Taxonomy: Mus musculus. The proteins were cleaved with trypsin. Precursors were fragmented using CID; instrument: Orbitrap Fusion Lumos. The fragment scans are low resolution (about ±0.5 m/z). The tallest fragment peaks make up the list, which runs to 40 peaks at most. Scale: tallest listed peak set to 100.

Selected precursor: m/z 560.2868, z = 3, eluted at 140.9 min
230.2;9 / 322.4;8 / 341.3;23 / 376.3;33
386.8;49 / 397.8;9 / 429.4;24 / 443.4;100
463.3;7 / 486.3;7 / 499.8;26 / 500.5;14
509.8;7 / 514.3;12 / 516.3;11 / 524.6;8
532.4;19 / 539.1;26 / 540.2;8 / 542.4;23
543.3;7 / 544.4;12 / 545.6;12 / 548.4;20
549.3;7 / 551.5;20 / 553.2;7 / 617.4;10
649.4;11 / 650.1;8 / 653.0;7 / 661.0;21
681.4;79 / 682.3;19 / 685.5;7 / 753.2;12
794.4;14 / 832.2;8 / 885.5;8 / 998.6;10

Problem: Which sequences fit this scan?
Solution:
* (+229.16)-FHEEILPM(+15.99)FDR - confident

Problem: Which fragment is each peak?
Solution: [(681.4, "y5"), (341.3, "y5^2"), (794.4, "y6"), (397.8, "y6^2"), (514.3, "b2"), (322.4, "b3^2"), (386.8, "b4^2"), (885.5, "b5"), (443.4, "b5^2"), (998.6, "b6"), (499.8, "b6^2"), (548.4, "b7^2"), (753.2, "b10^2"), (509.8, "y8-H2O^2"), (486.3, "a2"), (682.3, "y5+i")]